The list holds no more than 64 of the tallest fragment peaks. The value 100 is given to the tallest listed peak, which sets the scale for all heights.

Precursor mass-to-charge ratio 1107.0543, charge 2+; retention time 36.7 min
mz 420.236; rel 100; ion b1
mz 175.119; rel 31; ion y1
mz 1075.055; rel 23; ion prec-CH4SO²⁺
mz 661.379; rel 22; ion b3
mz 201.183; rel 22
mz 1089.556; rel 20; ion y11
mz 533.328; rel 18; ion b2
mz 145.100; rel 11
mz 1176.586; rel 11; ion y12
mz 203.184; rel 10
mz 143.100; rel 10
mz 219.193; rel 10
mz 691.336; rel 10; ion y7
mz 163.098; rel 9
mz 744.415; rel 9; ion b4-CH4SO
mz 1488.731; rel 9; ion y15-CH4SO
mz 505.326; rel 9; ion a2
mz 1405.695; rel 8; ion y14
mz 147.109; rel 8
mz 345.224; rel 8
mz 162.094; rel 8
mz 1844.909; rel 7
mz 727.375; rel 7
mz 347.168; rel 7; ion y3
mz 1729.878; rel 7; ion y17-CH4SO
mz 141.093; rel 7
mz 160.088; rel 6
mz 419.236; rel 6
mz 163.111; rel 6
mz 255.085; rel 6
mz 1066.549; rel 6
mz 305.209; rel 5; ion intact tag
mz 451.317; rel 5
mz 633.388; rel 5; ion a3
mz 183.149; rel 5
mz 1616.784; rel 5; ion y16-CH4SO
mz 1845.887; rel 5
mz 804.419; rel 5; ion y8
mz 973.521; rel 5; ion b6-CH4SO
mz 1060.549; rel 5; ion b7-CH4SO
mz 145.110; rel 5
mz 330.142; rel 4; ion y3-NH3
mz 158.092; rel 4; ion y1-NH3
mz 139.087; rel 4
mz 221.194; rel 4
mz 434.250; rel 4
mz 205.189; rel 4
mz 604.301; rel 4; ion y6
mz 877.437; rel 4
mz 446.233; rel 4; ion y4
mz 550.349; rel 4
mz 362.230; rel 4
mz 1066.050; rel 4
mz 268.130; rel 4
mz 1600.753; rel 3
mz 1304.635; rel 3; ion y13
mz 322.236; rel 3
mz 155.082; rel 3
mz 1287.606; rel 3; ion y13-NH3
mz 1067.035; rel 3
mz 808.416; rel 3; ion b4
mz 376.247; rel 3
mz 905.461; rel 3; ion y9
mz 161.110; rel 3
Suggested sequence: [iTRAQ8plex]-DIQM[Oxidation]TQSPSTLSASVGDR
Estimated probability: 99%
Chemical formula: C83[13C]7H153N26[15N]O35S | Theoretical neutral mass: 2212.0948 Da | Precursor error: -0.4 ppm | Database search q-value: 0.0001 | Precursor neutral mass: 2212.094 Da | Residues the ladder does not order: P8-S9, A13-S14, G16-D17

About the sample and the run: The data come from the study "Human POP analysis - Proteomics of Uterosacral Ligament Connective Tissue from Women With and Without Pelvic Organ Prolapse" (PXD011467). Derived from Homo sapiens. Digestion: trypsin. The instrument was Q Exactive.